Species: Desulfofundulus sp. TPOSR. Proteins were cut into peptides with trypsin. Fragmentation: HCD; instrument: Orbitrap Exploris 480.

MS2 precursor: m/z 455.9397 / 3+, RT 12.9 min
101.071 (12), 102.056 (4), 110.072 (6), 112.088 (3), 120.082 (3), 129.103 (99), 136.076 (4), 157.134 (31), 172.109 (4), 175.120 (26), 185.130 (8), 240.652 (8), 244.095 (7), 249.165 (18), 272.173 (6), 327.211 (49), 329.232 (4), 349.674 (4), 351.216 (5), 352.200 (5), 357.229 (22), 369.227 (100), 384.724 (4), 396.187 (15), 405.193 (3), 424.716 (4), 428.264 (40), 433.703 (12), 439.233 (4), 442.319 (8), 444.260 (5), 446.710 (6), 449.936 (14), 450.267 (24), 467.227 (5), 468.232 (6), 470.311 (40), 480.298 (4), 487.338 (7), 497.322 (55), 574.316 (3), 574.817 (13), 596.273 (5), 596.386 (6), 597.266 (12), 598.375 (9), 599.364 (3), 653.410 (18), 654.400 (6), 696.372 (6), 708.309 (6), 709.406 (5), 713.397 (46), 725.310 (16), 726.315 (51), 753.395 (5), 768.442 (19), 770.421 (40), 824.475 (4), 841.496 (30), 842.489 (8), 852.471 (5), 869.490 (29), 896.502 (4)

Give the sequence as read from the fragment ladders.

The neutral mass of the precursor (m/z 455.9397, 3+) is 1364.797 Da.

y fragments, read from the C-terminus, starting with one water and one proton (19.018):
y1 175.120: +156.102 = R
y2 272.173: +97.053 = P
y3 369.227: +97.054 = P
y4 497.322: +128.095 = K
y5 596.386: +99.064 = V
y6 653.410: +57.024 = G
y7 768.442: +115.032 = D
y8 896.502: +128.060 = Q
Remaining mass between the last y ion and MH+: 469.30 = an unresolved gap

The b ions, taken from the N-terminus, build up from a proton (1.007):
b ion 357.229: +356.222 = an unresolved gap
b ion 470.311: +113.082 = L/I
b ion 598.375: +128.064 = Q
b ion 713.397: +115.022 = D
b ion 770.421: +57.024 = G
b ion 869.490: +99.069 = V

From these steps alone: (356.222 Da)LQDGVKPPR. L is written for L/I.

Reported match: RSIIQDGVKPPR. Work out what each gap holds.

356.222 Da is RSI, whose residues add up to 356.217.
The whole peptide comes to 1364.789 Da, against 1364.797 measured.

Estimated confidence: near certain
Marked peaks:
ion	m/z
y1 +R	175.120
y2 +P	272.173
y3 +P	369.227
y4 +K	497.322
y4(2+)	249.165
y5 +V	596.386
y6 +G	653.410
y6(2+)	327.211
y7 +D	768.442
y7(2+)	384.724
y8 +Q	896.502
b3 +RSI	357.229
b4 +I	470.311
b5 +Q	598.375
b6 +D	713.397
b7 +G	770.421
b8 +V	869.490
y3-18	351.216
y3-17	352.200
y4-17	480.298
y4-17(2+)	240.652
b6-17	696.372
b7-17	753.395
a3	329.232
a4	442.319
a8	841.496
prec-18(3+)	449.936
prec-17(3+)	450.267
int QD	244.095
immonium Q	101.071
immonium R-17	112.088